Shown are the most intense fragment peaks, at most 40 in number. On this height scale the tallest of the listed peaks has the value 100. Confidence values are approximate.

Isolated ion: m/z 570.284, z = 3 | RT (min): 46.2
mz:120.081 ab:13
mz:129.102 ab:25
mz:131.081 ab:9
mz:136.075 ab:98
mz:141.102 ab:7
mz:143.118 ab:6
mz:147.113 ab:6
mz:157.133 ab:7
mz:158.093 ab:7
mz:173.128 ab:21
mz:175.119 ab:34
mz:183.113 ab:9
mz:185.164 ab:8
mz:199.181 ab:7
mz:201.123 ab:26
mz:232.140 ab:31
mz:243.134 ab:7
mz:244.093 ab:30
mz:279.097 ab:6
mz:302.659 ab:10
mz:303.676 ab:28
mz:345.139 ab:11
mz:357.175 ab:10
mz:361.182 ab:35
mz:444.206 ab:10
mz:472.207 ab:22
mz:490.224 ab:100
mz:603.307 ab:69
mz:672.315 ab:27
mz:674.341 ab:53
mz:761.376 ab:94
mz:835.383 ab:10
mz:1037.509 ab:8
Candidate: VTDQIDYLSAIEEGR
Posterior probability: 99%
Next best: none
Mods: none | Matched intensity: 85% | Backbone bonds with an ion: 11 of 14 | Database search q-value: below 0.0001 | Precursor neutral mass: 1707.830 Da
Ion assignments:
175.119	y1
232.140	y2
361.182	y3
490.224	y4
603.307	y5
674.341	y6
761.376	y7
1037.509	y9
201.123	b2
444.206	b4
672.315	b6
835.383	b7
158.093	y1-17
472.207	y4-18
183.113	b2-18
173.128	a2
243.134	int IE
244.093	int DQ
279.097	int DY
345.139	int TDQ
357.175	int DQI
136.075	Imm-Y

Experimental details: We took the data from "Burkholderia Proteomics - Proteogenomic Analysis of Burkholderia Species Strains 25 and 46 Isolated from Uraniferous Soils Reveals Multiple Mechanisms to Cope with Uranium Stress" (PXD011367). This sample is of Burkholderia sp. H5.7(2011) origin. The sample: strain: SRS-46; genome: SAMN08567954; material: cells; treatment: uranyl nitrate; dose: 1000 µM uranium; time: 1 day; medium: 4 M medium with 0.04% yeast extract. The digestion used trypsin. Spectra were acquired on Q Exactive.